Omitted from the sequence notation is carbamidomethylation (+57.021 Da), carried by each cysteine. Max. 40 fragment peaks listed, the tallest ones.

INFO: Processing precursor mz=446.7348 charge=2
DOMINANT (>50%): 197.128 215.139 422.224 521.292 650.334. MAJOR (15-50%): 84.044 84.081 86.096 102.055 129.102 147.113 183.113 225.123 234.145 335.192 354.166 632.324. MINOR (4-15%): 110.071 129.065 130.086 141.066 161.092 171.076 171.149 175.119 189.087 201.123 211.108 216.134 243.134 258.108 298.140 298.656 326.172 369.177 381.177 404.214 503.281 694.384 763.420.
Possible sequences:
1) ELEVSTSK: 99%
Mods: none; Elemental formula: C37H65N9O16; Theoretical neutral mass: 891.4549 Da; Matched intensity: 78%; Bond coverage: 7 of 7; Source protein: Chaperonin cpn60, putative (TGME49_240600, A0A125YM67); Protein positions: 445-452; Organism: Toxoplasma gondii; Precursor neutral mass: 891.455 Da; Residues the ladder does not order: none
What each peak is: 147.113 = y1, 234.145 = y2, 335.192 = y3, 422.224 = y4, 521.292 = y5, 650.334 = y6, 763.420 = y7, 243.134 = b2, 129.102 = y1-H2O, 130.086 = y1-NH3, 216.134 = y2-H2O, 404.214 = y4-H2O, 503.281 = y5-H2O, 632.324 = y6-H2O, 225.123 = b2-H2O, 354.166 = b3-H2O, 102.055 = a1, 215.139 = a2, 161.092 = internal-ST-CO, 171.076 = internal-ST-H2O, 189.087 = internal-ST, 84.044 = immonium E-H2O, 84.081 = immonium K-NH3, 86.096 = immonium L/I

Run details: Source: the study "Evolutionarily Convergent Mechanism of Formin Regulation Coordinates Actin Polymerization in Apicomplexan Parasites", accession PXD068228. Sample organism: Toxoplasma gondii ME49. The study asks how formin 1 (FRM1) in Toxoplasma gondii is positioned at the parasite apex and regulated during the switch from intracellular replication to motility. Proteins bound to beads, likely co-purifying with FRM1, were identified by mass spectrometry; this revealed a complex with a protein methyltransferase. Sample details: strain: ME49; extract: in-gel tryptic digest. The protease used was trypsin. Instrument = Orbitrap Eclipse.